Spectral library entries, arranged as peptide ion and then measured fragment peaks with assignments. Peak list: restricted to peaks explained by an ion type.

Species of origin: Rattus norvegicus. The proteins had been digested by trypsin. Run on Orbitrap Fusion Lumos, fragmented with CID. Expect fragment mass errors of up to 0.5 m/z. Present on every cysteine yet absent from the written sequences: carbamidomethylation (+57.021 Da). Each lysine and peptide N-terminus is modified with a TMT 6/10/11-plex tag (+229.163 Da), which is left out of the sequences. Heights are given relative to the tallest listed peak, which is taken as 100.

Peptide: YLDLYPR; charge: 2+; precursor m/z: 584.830
255.16	5	y2-NH3
393.28	4	b1
506.24	4	b2
548.30	100	y4
549.31	8	y4 iso1
575.71	63	precursor-H2O 2+
621.32	94	b3
663.23	4	y5
734.42	7	b4
776.38	4	y6
897.46	16	b5
Conf.: secure, 98%

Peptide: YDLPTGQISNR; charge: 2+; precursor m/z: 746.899
376.25	5	y3
393.26	9	b1
508.27	99	b2
621.38	25	b3
738.01	44	precursor-H2O 2+
757.30	10	y7-H2O
819.42	7	b5
872.46	53	y8
968.41	5	y9-NH3
985.53	100	y9
1004.49	13	b7
1100.60	19	y10
1117.60	11	b8
1318.73	6	b10
Conf.: secure, 99%

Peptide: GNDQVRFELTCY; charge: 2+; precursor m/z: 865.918
342.11	9	y2
401.23	9	b2
450.55	10	b6 2+
516.26	100	b3
517.26	36	b3 iso1
588.62	51	b8 2+
644.42	17	b4
695.72	23	b10 2+
743.32	14	b5
775.76	56	b11 2+
1198.58	16	y9-NH3
1215.65	57	y9
Conf.: secure, 99%